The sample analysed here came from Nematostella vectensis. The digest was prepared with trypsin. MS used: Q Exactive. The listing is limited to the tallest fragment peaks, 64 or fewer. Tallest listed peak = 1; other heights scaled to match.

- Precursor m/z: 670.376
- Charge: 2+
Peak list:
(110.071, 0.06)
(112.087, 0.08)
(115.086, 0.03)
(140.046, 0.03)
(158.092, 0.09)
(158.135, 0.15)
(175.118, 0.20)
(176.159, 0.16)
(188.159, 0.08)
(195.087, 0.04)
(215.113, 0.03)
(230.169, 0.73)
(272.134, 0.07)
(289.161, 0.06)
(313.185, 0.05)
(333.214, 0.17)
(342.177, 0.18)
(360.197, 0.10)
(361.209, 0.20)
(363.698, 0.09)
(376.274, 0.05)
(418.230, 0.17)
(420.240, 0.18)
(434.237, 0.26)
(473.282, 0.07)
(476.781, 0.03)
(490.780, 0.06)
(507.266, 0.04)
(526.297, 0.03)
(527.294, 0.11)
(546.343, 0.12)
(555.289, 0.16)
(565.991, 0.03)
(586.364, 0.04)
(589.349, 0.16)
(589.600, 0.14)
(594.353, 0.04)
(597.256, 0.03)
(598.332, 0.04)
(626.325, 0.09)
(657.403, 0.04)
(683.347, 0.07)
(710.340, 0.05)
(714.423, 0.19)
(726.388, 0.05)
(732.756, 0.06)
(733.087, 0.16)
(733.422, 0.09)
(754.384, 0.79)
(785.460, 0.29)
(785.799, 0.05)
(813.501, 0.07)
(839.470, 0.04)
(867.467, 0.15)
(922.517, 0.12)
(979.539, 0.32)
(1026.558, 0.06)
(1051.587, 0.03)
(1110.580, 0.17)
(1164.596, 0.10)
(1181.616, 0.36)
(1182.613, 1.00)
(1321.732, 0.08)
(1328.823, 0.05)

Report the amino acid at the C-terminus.
That is arginine (R).

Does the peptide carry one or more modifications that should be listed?
Yes, it bears a TMT 6/10/11-plex tag on the N-terminus.

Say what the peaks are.
175.118 y1+ +R
289.161 y3+ +GG
360.197 y4+ +A
473.282 y5+ +I
586.364 y6+ +I
657.403 y7+ +A
714.423 y8+ +G
785.460 y9+ +A
922.517 y10+ +H
979.539 y11+ +G
361.209 b1+ +(+229.16)-M
418.230 b2+ +G
555.289 b3+ +H
626.325 b4+ +A
683.347 b5+ +G
754.384 b6+ +A
867.467 b7+ +I
434.237 b7++
490.780 b8++ +I
1051.587 b9+ +A
526.297 b9++
158.092 y1-NH3+
215.113 y2-NH3+
272.134 y3-NH3+
333.214 a1+
527.294 a3+
598.332 a4+
726.388 a6+
839.470 a7+
195.087 internal GH
313.185 internal AGAI
110.071 imm(H)
112.087 imm(R-NH3)
230.169 intact tag

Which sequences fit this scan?
(+229.16)-MGHAGAIIAGGR (confidence 99%)

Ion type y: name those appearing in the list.
y1, y3, y4, y5, y6, y7, y8, y9, y10 and y11.